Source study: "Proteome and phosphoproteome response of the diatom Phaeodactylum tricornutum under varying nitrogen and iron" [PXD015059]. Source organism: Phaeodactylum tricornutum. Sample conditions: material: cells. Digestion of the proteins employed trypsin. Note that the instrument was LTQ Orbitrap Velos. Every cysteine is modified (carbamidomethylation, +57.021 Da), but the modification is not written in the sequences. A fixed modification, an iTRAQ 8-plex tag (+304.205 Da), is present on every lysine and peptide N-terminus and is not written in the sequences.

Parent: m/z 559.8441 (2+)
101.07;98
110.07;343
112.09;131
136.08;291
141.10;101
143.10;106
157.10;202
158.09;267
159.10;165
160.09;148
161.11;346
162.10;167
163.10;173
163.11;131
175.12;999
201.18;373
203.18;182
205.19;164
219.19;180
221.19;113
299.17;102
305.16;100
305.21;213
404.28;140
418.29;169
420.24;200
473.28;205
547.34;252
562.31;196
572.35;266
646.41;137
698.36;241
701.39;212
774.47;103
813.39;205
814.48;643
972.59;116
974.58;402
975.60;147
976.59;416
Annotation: imm. Q at 101.07; imm. R-NH3 at 112.09; y1-NH3 at 158.09; y1 at 175.12; int VQA at 299.17; b1 at 418.29; y4 at 473.28; b2 at 547.34; y5 at 572.35; b3 at 646.41; y6 at 701.39; b4 at 774.47
Rank 1: LEVQAVR [0.99]
PTMs: only the fixed ones | Molecular formula: C42[13C]7H87N14[15N]O14 | Calculated mass: 1117.6762 Da | Precursor error: -2.3 ppm | Bonds covered: 5 of 6 | Protein match: SSD domain-containing protein (PHATR_46867, B5Y414) | Location: 299-305 | Precursor neutral mass: 1117.674 Da